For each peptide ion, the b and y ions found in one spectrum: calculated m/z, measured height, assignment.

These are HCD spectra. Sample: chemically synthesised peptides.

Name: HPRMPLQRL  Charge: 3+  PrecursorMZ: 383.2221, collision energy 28
(132.1019 2) = y1
(196.1137 2) = b3(2+)
(235.1190 1) = b2
(261.6339 1) = b4(2+)
(288.2030 1) = y2
(310.1603 1) = b5(2+)
(313.7029 1) = y5(2+)
(366.7023 1) = b6(2+)
(379.2231 1) = y6(2+)
(391.2201 1) = b3
(416.2616 4) = y3
(430.7316 1) = b7(2+)
(457.2737 2) = y7(2+)
(505.8000 100) = y8(2+)
(522.2606 1) = b4
(529.3456 2) = y4
(626.3984 6) = y5
(757.4389 3) = y6

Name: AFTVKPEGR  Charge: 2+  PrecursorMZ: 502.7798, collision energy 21
(175.1190 11) = y1
(219.1128 24) = b2
(232.1404 46) = y2
(320.1605 26) = b3
(343.2032 9) = y6(2+)
(393.7271 88) = y7(2+)
(419.2289 14) = b4
(458.2358 100) = y4
(467.2613 9) = y8(2+)
(586.3307 62) = y5
(685.3992 29) = y6
(773.4192 27) = b7
(786.4468 38) = y7

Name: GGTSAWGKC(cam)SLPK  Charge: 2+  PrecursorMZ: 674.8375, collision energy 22
(147.1128 2) = y1
(216.0979 3) = b3
(244.1656 100) = y2
(303.1299 2) = b4
(357.2496 4) = y3
(374.1670 12) = b5
(444.2816 3) = y4
(488.2577 9) = y8(2+)
(523.7762 11) = y9(2+)
(560.2463 11) = b6
(567.2922 18) = y10(2+)
(601.7848 4) = b12(2+)
(604.3123 10) = y5
(617.2678 4) = b7
(617.8161 13) = y11(2+)
(646.3268 7) = y12(2+)
(732.4073 6) = y6
(745.3628 4) = b8
(789.4287 41) = y7
(905.3934 3) = b9
(975.5081 34) = y8
(992.4254 7) = b10
(1046.5452 7) = y9
(1105.5095 72) = b11

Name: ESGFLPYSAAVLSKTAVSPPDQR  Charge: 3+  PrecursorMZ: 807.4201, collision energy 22
(175.1190 1) = y1
(217.0819 3) = b2
(274.1034 2) = b3
(303.1775 3) = y2
(306.6586 1) = y5(2+)
(350.1747 1) = y6(2+)
(421.1718 8) = b4
(515.2573 1) = y4
(534.2559 12) = b5
(593.3148 1) = y11(2+)
(612.3100 6) = y5
(649.8568 2) = y12(2+)
(699.3420 6) = y6
(734.9095 2) = y14(2+)
(770.4281 2) = y15(2+)
(798.4105 8) = y7
(811.9249 1) = b16(2+)
(813.9441 4) = y16(2+)
(861.4590 1) = b17(2+)
(869.4476 1) = y8
(895.4758 3) = y17(2+)
(944.0021 100) = y18(2+)
(970.4952 2) = y9
(1000.5442 20) = y19(2+)
(1074.0784 2) = y20(2+)
(1102.5891 6) = y21(2+)
(1185.6222 1) = y11